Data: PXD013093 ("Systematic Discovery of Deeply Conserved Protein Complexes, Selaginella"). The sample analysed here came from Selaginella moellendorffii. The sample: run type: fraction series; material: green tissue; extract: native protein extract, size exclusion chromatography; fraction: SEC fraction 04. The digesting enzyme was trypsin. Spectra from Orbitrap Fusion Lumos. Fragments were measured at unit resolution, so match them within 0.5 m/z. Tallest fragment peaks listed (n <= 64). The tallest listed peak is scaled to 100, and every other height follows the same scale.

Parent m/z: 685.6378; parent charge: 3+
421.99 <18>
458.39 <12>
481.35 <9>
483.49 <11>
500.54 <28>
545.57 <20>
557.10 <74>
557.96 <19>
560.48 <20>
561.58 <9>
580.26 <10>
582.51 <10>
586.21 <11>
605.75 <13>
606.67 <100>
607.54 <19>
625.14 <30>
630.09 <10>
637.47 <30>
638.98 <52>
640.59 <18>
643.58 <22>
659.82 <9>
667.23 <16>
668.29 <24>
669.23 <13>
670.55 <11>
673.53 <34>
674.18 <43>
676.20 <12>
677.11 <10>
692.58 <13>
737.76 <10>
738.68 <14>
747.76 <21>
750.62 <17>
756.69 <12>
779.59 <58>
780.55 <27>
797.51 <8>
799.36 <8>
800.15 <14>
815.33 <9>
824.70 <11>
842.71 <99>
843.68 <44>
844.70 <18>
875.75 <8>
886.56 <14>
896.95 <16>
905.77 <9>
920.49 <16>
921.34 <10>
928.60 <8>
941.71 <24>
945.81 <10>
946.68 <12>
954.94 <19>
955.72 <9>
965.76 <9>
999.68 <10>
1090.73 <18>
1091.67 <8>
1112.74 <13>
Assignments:
- y4, 458.39
- y5, 545.57
- y6, 692.58
- y7, 779.59
- y8, 965.76
- y8^2, 483.49
- b8, 1090.73
- b9^2, 638.98
- b14^2, 905.77
- b10-18^2, 673.53
- y7+i, 780.55
- b8+i, 1091.67
Putative peptide: EMDHWIDYWSFSPDVK 90%
Elemental formula: C96H127N21O28S
Matched intensity: 21%
Backbone bonds with an ion: 6 of 15
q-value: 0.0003
Protein match: Uncharacterized protein (SELMODRAFT_233415, D8S8T4)
Position in protein: 29-44
Precursor neutral mass: 2053.892 Da
Order not shown by the fragments: E1-Y8, P13-D14, V15-K16